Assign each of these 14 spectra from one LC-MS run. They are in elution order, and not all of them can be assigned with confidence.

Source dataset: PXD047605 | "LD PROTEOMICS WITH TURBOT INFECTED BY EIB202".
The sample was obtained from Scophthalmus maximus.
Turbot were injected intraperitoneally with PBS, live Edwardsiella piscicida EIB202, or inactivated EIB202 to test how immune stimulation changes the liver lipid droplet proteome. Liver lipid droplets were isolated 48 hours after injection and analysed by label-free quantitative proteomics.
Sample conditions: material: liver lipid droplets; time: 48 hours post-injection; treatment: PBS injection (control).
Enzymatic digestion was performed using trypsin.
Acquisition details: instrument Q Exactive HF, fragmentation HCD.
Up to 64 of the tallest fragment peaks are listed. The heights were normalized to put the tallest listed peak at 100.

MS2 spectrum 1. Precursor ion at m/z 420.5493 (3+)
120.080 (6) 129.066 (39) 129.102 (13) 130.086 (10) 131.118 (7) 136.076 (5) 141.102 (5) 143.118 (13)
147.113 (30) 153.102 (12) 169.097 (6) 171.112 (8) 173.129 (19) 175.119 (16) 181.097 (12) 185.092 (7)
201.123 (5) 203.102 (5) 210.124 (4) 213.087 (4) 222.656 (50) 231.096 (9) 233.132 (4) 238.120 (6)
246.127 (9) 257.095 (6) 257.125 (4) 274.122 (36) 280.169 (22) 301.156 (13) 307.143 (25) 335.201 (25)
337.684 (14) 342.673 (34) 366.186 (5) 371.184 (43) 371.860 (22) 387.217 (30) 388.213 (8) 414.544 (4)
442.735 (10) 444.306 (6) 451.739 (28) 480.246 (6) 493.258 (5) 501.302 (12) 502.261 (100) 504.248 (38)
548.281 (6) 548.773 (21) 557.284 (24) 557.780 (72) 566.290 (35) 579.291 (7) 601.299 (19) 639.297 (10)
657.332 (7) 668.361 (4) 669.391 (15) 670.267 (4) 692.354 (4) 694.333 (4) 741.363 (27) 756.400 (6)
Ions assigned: y8^2+ at 502.261, y9-NH3^2+ at 557.780, y3^2+ at 222.656, b2 at 129.066, y9^2+ at 566.290, y6^2+ at 387.217, y7^2+ at 451.739, y9-H2O^2+ at 557.284, y4^2+ at 280.169, y1 at 175.119, y5^2+ at 337.684, y7-H2O^2+ at 442.735, int TE at 231.096, y5-NH3 at 657.332, y6-NH3 at 756.400, y3 at 444.306, y8-H2O^2+ at 493.258, int TE-CO at 203.102, precursor-H2O^3+ at 414.544, int TE-H2O at 213.087, b3 at 257.125
Sequences that fit:
  GAQTEVN[Deamidated]DLRR 99%
PTMs: deamidation on N7
Explained intensity: 46%
Cleavages seen: 8 of 10

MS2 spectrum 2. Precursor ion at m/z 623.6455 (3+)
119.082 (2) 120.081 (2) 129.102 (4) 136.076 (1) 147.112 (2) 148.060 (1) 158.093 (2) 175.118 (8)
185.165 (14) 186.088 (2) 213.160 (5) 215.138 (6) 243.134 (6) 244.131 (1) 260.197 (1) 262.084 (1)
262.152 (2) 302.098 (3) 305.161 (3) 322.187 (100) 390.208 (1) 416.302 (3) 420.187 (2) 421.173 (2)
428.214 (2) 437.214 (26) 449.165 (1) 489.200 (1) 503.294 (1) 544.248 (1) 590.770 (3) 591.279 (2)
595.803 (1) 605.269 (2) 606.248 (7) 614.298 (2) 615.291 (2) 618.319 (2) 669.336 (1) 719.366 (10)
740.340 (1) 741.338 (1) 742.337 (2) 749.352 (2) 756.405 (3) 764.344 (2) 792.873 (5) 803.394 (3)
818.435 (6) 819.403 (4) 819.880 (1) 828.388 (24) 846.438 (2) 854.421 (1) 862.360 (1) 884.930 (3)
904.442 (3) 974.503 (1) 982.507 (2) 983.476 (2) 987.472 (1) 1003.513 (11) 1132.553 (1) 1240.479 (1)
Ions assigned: y14^2+ at 828.388, a2 at 185.165, y13^2+ at 792.873, b2 at 213.160, y1-H2O at 129.102, y15^2+ at 884.930, y3 at 416.302, y1 at 147.112, y7 at 846.438, y12^2+ at 749.352, F immonium at 120.081, y11^2+ at 669.336, y14-NH3^2+ at 819.880, y12-H2O^2+ at 740.340, y10^2+ at 595.803
Sequences that fit:
  VIASC[Carbamidomethyl]FSEKGEEDLRK at M+1 99%
PTMs: carbamidomethylation on C5
Explained intensity: 22%
Cleavages seen: 9 of 15
Protein match: Dehydrogenase/reductase 9 (DHRS9, A0A2U9AVC4)
Protein's organism: Scophthalmus maximus

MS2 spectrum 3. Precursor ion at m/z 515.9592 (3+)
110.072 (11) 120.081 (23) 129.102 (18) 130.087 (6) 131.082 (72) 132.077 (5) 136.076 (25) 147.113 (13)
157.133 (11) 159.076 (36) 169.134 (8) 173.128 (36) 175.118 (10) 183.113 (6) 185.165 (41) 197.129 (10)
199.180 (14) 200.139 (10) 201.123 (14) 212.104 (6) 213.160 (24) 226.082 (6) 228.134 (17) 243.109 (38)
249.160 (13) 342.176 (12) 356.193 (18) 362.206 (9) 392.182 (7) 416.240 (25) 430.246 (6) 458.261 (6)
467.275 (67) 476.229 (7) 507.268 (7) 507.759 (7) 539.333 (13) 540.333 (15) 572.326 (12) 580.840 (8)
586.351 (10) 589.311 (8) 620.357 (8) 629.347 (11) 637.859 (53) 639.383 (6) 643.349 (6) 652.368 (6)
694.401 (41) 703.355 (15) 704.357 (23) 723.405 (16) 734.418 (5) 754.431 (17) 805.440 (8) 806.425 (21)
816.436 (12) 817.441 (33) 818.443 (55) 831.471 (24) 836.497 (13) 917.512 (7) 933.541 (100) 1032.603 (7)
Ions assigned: y7 at 933.541, a2 at 131.082, y7^2+ at 467.275, y10^2+ at 637.859, y11^2+ at 694.401, int NQ at 243.109, b2 at 159.076, int INQ at 356.193, y1-H2O at 129.102, int IN at 228.134, y5 at 723.405, y1 at 147.113, y6 at 836.497, int NQV at 342.176, y9-NH3^2+ at 572.326, y10-NH3^2+ at 629.347, H immonium at 110.072, int VP at 197.129, int IN-CO at 200.139, y4 at 586.351, y5^2+ at 362.206, int VP-CO at 169.134, y9^2+ at 580.840, y8 at 1032.603, y3 at 430.246, y1-NH3 at 130.087
Sequences that fit:
  SAINQVPLHRPWK 99%
PTMs: none
Explained intensity: 52%
Cleavages seen: 10 of 12

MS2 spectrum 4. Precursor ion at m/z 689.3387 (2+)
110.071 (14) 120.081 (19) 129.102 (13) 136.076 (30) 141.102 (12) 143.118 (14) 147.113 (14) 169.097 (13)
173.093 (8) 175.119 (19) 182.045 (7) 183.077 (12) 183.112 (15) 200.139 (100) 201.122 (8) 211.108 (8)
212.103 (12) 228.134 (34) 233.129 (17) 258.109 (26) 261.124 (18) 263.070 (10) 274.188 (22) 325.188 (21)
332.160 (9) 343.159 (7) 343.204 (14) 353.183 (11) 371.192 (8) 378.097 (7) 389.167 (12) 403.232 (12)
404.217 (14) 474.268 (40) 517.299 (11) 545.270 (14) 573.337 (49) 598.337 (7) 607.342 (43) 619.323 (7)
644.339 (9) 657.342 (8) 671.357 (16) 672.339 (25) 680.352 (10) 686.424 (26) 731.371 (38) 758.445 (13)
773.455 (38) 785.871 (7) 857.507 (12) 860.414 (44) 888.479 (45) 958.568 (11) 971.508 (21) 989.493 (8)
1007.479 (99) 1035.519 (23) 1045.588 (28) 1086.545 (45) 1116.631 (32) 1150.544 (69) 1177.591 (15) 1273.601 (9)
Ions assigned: a2 at 200.139, y10 at 1150.544, y5 at 573.337, y8 at 888.479, y10-CH4SO at 1086.545, y4 at 474.268, y7 at 773.455, b2 at 228.134, y6 at 686.424, y9 at 1035.519, y2 at 274.188, y1 at 175.119, y3 at 403.232, precursor-CH4SO^2+ at 657.342, b2-NH3 at 211.108, int DM[Oxidation]D at 378.097, b3 at 343.159
Sequences that fit:
  NLDM[Oxidation]DSIVAEVR 90%
PTMs: oxidation on M4
Explained intensity: 40%
Cleavages seen: 10 of 11

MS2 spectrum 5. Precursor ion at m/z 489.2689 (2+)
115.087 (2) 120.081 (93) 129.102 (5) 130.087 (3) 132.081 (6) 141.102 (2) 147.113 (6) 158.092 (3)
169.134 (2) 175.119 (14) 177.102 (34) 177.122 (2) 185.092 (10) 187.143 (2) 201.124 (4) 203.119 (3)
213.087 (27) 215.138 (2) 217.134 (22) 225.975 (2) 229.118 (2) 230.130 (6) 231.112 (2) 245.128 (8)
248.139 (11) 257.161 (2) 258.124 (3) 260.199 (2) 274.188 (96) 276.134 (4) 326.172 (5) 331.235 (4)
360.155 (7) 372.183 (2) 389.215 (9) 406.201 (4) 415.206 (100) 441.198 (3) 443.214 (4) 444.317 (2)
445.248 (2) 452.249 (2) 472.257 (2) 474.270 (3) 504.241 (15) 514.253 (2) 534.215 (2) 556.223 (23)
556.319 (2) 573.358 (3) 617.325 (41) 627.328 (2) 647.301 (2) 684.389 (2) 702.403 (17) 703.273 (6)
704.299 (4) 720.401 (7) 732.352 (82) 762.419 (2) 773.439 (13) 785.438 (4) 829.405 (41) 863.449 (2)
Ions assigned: F immonium at 120.081, a1 at 177.102, y6 at 702.403, y7 at 773.439, a2 at 248.139, y1 at 147.113, y1-H2O at 129.102, y3 at 331.235, int AEEI at 443.214, b2 at 276.134, y5 at 573.358, y1-NH3 at 130.087, b2-H2O at 258.124, y2 at 260.199, y6-H2O at 684.389, y4 at 444.317, b4 at 534.215, b5 at 647.301
Sequences that fit:
  [Carbamidomethyl]-FAEEIALK 75%

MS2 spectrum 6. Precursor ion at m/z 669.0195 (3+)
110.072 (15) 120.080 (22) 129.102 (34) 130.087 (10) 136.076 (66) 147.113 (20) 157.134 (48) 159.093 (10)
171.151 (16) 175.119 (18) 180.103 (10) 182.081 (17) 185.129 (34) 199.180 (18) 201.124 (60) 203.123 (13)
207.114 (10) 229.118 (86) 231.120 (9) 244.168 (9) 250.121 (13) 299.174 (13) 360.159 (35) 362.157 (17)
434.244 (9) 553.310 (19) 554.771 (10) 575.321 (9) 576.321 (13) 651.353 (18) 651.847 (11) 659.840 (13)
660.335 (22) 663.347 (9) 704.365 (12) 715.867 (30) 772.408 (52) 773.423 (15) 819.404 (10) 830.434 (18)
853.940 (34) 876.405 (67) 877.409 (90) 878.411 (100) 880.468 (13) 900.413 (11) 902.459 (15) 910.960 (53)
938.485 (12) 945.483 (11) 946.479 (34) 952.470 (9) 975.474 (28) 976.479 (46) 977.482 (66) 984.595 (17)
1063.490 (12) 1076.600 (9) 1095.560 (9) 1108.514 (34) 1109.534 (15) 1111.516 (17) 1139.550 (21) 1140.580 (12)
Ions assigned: Y immonium at 136.076, y15^2+ at 910.960, y13^2+ at 772.408, a2 at 157.134, b2 at 185.129, y16^2+ at 946.479, y14^2+ at 853.940, y1-H2O at 129.102, y12^2+ at 715.867, y1 at 147.113, y7 at 830.434, b3 at 299.174, b6 at 704.365, y1-NH3 at 130.087, precursor-NH3^3+ at 663.347, b5 at 575.321
Sequences that fit:
  LANYLETVRN[Deamidated]LEQANQK 85%
  LANYLETVRNLEQAN[Deamidated]QK 5%
These differ only in where the modification sits.
PTMs: deamidation on N10
Explained intensity: 30%
Cleavages seen: 8 of 16

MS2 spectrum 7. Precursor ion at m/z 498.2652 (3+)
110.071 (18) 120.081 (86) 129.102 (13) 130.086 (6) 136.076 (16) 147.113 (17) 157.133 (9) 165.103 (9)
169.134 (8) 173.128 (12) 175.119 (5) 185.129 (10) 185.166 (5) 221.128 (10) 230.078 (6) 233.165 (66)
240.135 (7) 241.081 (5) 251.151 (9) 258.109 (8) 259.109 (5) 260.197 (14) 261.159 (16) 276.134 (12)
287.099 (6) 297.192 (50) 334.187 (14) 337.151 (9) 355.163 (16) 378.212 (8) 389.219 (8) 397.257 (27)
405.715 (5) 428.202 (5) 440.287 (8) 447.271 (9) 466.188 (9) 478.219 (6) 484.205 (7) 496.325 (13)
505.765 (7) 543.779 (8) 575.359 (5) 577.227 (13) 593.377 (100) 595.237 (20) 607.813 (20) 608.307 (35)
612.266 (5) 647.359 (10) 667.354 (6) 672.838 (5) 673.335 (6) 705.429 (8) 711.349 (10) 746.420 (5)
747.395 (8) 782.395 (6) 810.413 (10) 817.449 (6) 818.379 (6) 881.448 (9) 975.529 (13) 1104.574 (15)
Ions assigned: y5 at 593.377, F immonium at 120.081, a2 at 233.165, y5^2+ at 297.192, y11-NH3^2+ at 608.307, y3 at 397.257, y11-H2O^2+ at 607.813, H immonium at 110.071, y1 at 147.113, b2 at 261.159, y10 at 1104.574, int PVH at 334.187, y2 at 260.197, y1-H2O at 129.102, y4 at 496.325, y9 at 975.529, int FQ at 276.134, int LPVH at 447.271, int HL at 251.151, y10-H2O^2+ at 543.779, int QE at 258.109, b3 at 389.219, y1-NH3 at 130.086
Sequences that fit:
  LFQEDN[Ammonia-loss]GLPVHLK 70%

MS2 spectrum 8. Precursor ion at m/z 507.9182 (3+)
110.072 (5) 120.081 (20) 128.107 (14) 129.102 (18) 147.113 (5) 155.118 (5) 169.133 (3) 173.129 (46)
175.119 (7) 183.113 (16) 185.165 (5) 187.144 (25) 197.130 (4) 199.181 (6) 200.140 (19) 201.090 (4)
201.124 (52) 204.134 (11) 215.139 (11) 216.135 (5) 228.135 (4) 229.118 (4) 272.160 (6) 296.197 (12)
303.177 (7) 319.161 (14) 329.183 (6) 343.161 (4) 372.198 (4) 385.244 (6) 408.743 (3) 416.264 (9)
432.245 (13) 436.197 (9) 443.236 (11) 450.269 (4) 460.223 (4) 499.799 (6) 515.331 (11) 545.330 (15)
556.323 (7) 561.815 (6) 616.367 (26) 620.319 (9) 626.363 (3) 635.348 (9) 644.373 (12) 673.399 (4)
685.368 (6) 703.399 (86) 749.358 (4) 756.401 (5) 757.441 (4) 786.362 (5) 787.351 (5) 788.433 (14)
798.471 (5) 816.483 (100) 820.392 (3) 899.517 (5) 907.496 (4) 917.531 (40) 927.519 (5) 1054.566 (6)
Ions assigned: a2 at 187.144, y4-CH4SO at 443.236, b2 at 215.139, y5 at 620.319, y3 at 436.197, y5-CH4SO at 556.323, y1 at 175.119, y6-CH4SO at 685.368, b3 at 329.183, y7-CH4SO at 756.401, y3-CH4SO at 372.198, y6 at 749.358, b2-H2O at 197.130, b4 at 460.223, y7 at 820.392
Sequences that fit:
  TINMLEAELANM[Oxidation]R 90%
PTMs: oxidation on M12
Explained intensity: 14%
Cleavages seen: 8 of 12

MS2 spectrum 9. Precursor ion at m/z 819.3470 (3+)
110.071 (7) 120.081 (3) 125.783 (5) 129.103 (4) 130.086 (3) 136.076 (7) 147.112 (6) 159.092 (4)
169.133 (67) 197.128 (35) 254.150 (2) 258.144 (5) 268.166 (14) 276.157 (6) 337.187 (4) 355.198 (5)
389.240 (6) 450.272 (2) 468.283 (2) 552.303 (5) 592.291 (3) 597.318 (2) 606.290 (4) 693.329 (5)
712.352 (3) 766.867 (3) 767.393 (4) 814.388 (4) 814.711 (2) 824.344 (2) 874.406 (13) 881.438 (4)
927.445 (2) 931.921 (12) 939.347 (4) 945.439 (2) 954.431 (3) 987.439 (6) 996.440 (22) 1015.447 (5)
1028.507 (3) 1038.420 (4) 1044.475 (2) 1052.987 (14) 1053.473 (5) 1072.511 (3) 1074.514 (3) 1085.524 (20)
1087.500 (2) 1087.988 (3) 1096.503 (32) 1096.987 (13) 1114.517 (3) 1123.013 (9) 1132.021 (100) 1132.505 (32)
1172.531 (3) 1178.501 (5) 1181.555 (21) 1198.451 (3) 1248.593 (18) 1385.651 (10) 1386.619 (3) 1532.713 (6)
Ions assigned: H immonium at 110.071, Y immonium at 136.076, y1 at 147.112, y7 at 939.347, y8 at 1038.420, W immonium at 159.092, y1-H2O at 129.103, y1-NH3 at 130.086, y9 at 1198.451, b11 at 1072.511, b3-H2O at 254.150
Sequences that fit:
  LGTYN[Deamidated]GHTGAVWC[Carbamidomethyl]VDC[Carbamidomethyl]DWDTK 45%

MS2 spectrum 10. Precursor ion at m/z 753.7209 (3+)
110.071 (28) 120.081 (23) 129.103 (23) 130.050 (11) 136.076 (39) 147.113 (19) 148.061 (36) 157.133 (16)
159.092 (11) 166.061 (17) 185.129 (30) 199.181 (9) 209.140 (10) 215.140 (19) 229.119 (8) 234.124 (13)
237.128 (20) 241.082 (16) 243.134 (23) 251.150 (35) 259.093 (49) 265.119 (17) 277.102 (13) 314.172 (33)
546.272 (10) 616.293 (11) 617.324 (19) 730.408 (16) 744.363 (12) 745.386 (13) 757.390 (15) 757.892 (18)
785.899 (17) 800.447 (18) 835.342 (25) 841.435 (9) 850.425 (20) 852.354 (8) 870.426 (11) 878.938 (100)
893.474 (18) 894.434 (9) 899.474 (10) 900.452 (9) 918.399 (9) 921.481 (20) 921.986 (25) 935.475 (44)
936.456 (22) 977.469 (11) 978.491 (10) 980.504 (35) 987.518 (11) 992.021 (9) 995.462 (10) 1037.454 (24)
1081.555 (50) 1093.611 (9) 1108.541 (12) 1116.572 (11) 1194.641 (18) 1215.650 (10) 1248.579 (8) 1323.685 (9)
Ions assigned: b16^2+ at 878.938, y2-H2O at 259.093, b17^2+ at 935.475, Y immonium at 136.076, y1 at 148.061, b2 at 185.129, H immonium at 110.071, b15^2+ at 850.425, b13^2+ isotope at 757.892, b7 at 800.447, b14^2+ at 785.899, a2 at 157.133, b13^2+ at 757.390, y2 at 277.102, b16-NH3^2+ at 870.426, y1-H2O at 130.050, b18^2+ at 992.021, b15-H2O^2+ at 841.435, b10 at 1093.611, y11-NH3 at 1248.579
Sequences that fit:
  ALVELHHPPVYEQGEGLLEE 90%
PTMs: none
Explained intensity: 40%
Cleavages seen: 10 of 19

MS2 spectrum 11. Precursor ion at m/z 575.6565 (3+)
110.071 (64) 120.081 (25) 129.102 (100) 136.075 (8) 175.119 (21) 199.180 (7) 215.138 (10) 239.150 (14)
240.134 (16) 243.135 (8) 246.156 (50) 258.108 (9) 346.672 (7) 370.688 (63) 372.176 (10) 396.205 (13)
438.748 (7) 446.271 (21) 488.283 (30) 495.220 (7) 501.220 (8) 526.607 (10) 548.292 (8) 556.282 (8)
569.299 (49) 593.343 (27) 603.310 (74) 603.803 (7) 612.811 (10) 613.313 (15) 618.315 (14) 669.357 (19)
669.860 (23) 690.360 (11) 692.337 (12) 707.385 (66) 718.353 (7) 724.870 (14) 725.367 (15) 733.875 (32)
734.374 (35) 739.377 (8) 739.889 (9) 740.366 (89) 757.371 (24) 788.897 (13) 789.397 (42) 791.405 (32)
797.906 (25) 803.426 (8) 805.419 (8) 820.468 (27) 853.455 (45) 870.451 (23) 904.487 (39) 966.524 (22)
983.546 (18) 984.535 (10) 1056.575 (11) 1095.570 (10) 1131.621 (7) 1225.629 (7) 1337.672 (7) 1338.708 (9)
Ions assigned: y6 at 707.385, H immonium at 110.071, b8 at 904.487, b7 at 791.405, y7 at 820.468, y5 at 593.343, F immonium at 120.081, y1 at 175.119, y4 at 446.271, b7^2+ at 396.205, b6 at 692.337, y6-NH3 at 690.360, b6^2+ at 346.672, b10 at 1131.621
Sequences that fit:
  KHPDVDVLINFASLR at M+1 99%
PTMs: none
Explained intensity: 26%
Cleavages seen: 7 of 14

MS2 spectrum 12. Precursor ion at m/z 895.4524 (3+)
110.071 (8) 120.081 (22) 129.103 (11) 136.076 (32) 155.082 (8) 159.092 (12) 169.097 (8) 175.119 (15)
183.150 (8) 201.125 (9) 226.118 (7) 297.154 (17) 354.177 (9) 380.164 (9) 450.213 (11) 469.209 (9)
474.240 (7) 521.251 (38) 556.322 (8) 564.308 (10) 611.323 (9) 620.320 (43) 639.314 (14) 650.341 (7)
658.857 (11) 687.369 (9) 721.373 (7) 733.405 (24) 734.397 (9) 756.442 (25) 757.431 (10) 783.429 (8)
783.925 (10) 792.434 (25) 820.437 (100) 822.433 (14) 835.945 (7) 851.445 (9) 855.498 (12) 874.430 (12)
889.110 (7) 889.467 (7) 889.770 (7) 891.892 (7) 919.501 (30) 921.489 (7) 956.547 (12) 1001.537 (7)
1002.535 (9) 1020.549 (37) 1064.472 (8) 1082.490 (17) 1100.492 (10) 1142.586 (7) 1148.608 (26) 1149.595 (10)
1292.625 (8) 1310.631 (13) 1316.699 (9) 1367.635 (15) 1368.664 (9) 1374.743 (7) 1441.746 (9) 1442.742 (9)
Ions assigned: y7 at 820.437, y5 at 620.320, y4 at 521.251, y9 at 1020.549, Y immonium at 136.076, y8 at 919.501, y10 at 1148.608, y15^2+ at 792.434, y7-CH4SO at 756.442, y6 at 733.405, F immonium at 120.081, b11-H2O at 1082.490, int PAQ at 297.154, b14 at 1367.635, y1 at 175.119, b6 at 639.314, b13 at 1310.631, y12^2+ at 658.857, y3 at 450.213, b11 at 1100.492, y15-NH3^2+ at 783.925, y13^2+ at 687.369, b3-H2O at 380.164, y9-H2O at 1002.535, y12 at 1316.699, a6 at 611.323, int GPAQ at 354.177, int LS at 201.125, b4 at 469.209, b13-H2O at 1292.625, int GP at 155.082, y15-H2O^2+ at 783.429, int PA at 169.097, y5-CH4SO at 556.322, precursor-H2O^3+ at 889.110, y16^2+ at 835.945, y12-NH3^2+ at 650.341, int GPA at 226.118
Sequences that fit:
  FSYAGLSGETSPLGPAQTVSIVAM[Oxidation]QR at M+1 99%
PTMs: oxidation on M24
Explained intensity: 74%
Cleavages seen: 15 of 25

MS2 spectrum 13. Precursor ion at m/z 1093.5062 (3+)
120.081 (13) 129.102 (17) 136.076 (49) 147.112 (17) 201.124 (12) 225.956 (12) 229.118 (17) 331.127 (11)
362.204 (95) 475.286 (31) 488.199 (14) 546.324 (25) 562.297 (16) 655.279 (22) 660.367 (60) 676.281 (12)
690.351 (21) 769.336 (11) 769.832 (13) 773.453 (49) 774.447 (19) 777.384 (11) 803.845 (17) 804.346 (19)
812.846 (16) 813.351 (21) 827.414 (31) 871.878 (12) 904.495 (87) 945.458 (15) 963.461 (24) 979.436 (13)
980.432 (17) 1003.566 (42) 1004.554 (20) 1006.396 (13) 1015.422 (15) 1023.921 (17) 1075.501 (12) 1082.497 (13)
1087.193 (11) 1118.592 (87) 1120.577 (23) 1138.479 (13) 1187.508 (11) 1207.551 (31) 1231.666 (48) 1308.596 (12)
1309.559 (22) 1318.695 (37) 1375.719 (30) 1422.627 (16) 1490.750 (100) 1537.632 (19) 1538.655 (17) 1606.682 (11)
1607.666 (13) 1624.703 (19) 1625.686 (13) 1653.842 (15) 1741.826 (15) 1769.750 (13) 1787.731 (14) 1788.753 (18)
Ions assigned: y14 at 1490.750, y3 at 362.204, y10 at 1118.592, y8 at 904.495, y6 at 660.367, y7 at 773.453, Y immonium at 136.076, y11 at 1231.666, y9 at 1003.566, y12 at 1318.695, b10 at 1207.551, y4 at 475.286, y15^2+ at 827.414, y13 at 1375.719, y5 at 546.324, b8 at 963.461, b23^2+ at 1309.559, b6 at 690.351, b14^2+ isotope at 813.351, b13 at 1537.632, b14 at 1624.703, b14-NH3^2+ at 804.346, y1 at 147.112, b2 at 229.118, y1-H2O at 129.102, b18^2+ at 1023.921, b14-H2O^2+ at 803.845, b14^2+ at 812.846, b12 at 1422.627, b5 at 562.297, y15 at 1653.842, b18-NH3^2+ at 1015.422, b8-H2O at 945.458, b15 at 1787.731, b13^2+ isotope at 769.832, b14-NH3 at 1607.666, b15-H2O at 1769.750, b9-NH3 at 1075.501, a2 at 201.124, b11 at 1308.596, b7 at 777.384, b14-H2O at 1606.682, b21^2+ at 1187.508, b13^2+ at 769.336, int DTN at 331.127
Sequences that fit:
  LDPVHQSWEDTNDSYN[Deamidated]GSLDVMLNAISQK at M+1 90%
PTMs: deamidation on N16
Explained intensity: 81%
Cleavages seen: 23 of 28

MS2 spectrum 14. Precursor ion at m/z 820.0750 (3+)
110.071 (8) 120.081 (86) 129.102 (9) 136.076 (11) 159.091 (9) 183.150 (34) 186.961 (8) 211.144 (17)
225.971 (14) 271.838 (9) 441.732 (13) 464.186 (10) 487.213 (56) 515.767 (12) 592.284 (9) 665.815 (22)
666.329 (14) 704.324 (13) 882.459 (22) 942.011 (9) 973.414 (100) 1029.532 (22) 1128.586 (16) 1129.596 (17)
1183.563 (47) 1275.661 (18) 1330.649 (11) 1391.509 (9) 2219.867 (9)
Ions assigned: y9 at 973.414, F immonium at 120.081, y9^2+ at 487.213, y11 at 1183.563, int PI-CO at 183.150, b8 at 882.459, b9 at 1029.532, y12^2+ at 665.815, b11 at 1275.661, int PI at 211.144, b10 isotope at 1129.596, b10 at 1128.586, b8^2+ at 441.732, y6 at 704.324, y12 at 1330.649, y11^2+ at 592.284, H immonium at 110.071
Sequences that fit:
  EDKPIEAVFVFPLPGDAAVC[Carbamidomethyl]HF 90%
PTMs: carbamidomethylation on C20
Explained intensity: 80%
Cleavages seen: 6 of 21